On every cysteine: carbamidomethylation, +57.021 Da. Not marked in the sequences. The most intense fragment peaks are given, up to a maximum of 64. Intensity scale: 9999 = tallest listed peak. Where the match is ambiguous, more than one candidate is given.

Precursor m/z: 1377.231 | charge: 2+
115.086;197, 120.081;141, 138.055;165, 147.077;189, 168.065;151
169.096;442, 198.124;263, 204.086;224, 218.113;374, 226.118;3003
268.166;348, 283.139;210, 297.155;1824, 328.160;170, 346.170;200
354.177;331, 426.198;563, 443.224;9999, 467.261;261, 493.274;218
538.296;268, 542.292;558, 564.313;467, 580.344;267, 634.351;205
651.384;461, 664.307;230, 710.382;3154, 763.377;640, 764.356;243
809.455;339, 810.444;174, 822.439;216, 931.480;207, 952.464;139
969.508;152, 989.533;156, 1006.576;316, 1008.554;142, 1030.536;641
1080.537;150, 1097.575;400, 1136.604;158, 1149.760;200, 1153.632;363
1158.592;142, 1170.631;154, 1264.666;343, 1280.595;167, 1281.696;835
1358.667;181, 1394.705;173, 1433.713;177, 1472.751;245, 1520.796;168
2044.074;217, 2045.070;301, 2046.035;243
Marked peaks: 120.081 = imm. F | 147.077 = y1+ | 169.096 = int(PA) | 198.124 = int(QP-CO) | 218.113 = y2+ | 226.118 = int(QP) | 268.166 = int(VPA) | 283.139 = int(PAN) | 297.155 = int(QPA) | 328.160 = y3-H2O+ | 346.170 = y3+ | 354.177 = int(PANA) | 426.198 = y4-NH3+ | 443.224 = y4+ | 467.261 = b5+ | 493.274 = int(PAVPQ) | 538.296 = b6+ | 542.292 = y5+ | 564.313 = int(PAVPQA) | 580.344 = int(PANAIL) | 634.351 = b7-NH3+ | 651.384 = b7+ | 710.382 = y7+ | 809.455 = y8+ | 989.533 = b10-NH3+ | 1006.576 = b10+ | 1136.604 = b11-NH3+ | 1153.632 = b11+ | 1264.666 = b12-NH3+ | 1281.696 = b12+ | 1358.667 = y14-NH3+ | 1472.751 = y15+ | 1520.796 = b15+ | 2044.074 = b20+ | 2045.070 = b20+ isotope
Candidate: ALPANAILNQFQPAAGGYFVPAVPQAQ - 0.99
PTMs: none | Calculated monoisotopic mass: 2752.4337 Da | Cleavages seen: 14 of 26 | Protein: Polyadenylate-binding protein 4 (PABPC4, Q13310) | Protein's organism: Homo sapiens | Observed mass: 2752.447 Da | Residues whose order the peaks leave open: A1-N5, L8-Q10, P13-A15, G16-F19, P21-A22

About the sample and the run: The biological source of the sample is Homo sapiens. Recorded for this sample: material: breast tumour tissue (FFPE) spiked with super-SILAC mix. Frag. method: HCD.